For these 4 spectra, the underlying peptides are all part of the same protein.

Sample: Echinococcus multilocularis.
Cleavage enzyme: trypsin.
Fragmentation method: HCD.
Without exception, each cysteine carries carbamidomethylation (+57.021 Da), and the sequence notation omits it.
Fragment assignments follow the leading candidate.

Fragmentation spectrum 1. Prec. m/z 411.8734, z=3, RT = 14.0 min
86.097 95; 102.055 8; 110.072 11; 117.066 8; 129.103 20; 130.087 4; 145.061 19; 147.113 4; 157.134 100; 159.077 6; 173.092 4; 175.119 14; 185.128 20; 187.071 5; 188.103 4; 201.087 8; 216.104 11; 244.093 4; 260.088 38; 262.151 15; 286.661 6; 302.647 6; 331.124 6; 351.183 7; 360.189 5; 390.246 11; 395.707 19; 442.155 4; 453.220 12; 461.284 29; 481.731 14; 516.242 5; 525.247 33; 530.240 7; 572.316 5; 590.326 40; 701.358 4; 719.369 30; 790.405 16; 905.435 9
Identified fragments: {"175.119": "y1 +R", "262.151": "y2 +S", "390.246": "y3 +K", "461.284": "y4 +A", "590.326": "y5 +E", "719.369": "y6 +E", "360.189": "y6^2", "790.405": "y7 +A", "395.707": "y7^2", "905.435": "y8 +D", "453.220": "y8^2", "481.731": "y9^2 +G", "525.247": "y10^2 +S", "185.128": "b2 +AL", "572.316": "y5-18", "286.661": "y5-18^2", "701.358": "y6-18", "351.183": "y6-18^2", "516.242": "y10-18^2", "157.134": "a2", "117.066": "int SG-28", "145.061": "int SG", "159.077": "int DA-28", "173.092": "int AE-28", "187.071": "int DA", "201.087": "int AE", "244.093": "int GDA", "260.088": "int SGD", "331.124": "int SGDA", "86.097": "immonium L/I", "102.055": "immonium E"}
Putative IDs:
1) ALSGDAEEAKSR [high]

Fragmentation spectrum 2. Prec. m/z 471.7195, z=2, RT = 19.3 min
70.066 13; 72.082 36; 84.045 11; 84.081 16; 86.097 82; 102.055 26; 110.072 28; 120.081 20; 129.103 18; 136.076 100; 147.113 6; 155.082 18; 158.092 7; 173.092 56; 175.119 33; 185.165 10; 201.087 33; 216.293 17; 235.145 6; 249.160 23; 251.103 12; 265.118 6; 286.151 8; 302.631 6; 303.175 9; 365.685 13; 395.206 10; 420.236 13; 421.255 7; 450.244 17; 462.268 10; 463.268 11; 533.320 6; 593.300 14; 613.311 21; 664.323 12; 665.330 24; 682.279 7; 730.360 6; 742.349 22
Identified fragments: {"175.119": "y1 +R", "303.175": "y2 +Q", "450.244": "y3 +F", "613.311": "y4 +Y", "742.349": "y5 +E", "201.087": "b2 +AE", "158.092": "y1-17", "286.151": "y2-17", "173.092": "a2", "84.045": "immonium E-18", "102.055": "immonium E", "120.081": "immonium F", "136.076": "immonium Y"}
Putative IDs:
1) AEEYFQR [high]
Another precursor seems to contribute: KGPHIVVGDDYGR [z=3] - y3 395.206, b4 420.236, b5 533.320, y6 682.279

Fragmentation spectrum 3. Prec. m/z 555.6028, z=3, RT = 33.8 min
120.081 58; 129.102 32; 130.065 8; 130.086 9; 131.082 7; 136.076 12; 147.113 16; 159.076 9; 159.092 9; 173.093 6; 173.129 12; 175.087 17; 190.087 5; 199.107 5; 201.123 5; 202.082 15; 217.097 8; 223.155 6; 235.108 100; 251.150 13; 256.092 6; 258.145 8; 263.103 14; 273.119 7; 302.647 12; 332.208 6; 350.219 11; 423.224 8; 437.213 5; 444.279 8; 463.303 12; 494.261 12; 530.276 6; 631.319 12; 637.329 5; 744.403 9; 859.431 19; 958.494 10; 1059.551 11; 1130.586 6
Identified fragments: {"147.113": "y1 +K", "423.224": "y3 +FE", "494.261": "y4 +A", "631.319": "y5 +H", "744.403": "y6 +L", "859.431": "y7 +D", "958.494": "y8 +V", "1059.551": "y9 +T", "530.276": "y9^2", "1130.586": "y10 +A", "263.103": "b2 +DF", "129.102": "y1-18", "130.086": "y1-17", "258.145": "y2-18", "235.108": "a2", "131.082": "int SA-28", "159.076": "int SA", "173.093": "int AT", "173.129": "int TV-28", "201.123": "int TV", "202.082": "int NS", "223.155": "int LH-28", "251.150": "int LH", "273.119": "int NSA", "437.213": "int DLHA", "120.081": "immonium F"}
Putative IDs:
1) DFNSAATVDLHAFEK [high]

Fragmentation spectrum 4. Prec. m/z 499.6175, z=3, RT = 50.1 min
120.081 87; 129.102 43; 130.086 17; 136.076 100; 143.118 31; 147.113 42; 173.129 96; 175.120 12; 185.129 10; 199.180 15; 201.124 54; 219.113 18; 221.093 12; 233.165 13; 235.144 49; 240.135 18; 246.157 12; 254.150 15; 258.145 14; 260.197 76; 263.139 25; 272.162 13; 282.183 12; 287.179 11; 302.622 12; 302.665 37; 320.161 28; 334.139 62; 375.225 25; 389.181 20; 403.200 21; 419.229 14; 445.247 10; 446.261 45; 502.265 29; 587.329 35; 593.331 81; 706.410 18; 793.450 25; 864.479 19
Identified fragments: {"147.113": "y1 +K", "260.197": "y2 +L", "375.225": "y3 +D", "446.261": "y4 +A", "593.331": "y5 +F", "706.410": "y6 +L", "793.450": "y7 +S", "864.479": "y8 +A", "263.139": "b2 +VY", "320.161": "b3 +G", "129.102": "y1-18", "130.086": "y1-17", "502.265": "b5-18", "235.144": "a2", "173.129": "int IS-28", "185.129": "int IA", "201.124": "int IS", "219.113": "int FA", "221.093": "int YG", "240.135": "int GIS-18", "254.150": "int SIA-18", "258.145": "int GIS", "272.162": "int SIA", "334.139": "int FAD", "419.229": "int ASLF", "120.081": "immonium F", "136.076": "immonium Y"}
Putative IDs:
1) VYGISIASLFADLK [high]

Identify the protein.
Mitochondrial import receptor subunit tom70 (EmuJ_001104500, A0A068YET1).

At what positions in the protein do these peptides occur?
DFNSAATVDLHAFEK (288-302), ALSGDAEEAKSR (327-338), AEEYFQR (552-558), VYGISIASLFADLK (588-601).

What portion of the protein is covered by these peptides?
8% coverage, from 48 of 618 residues.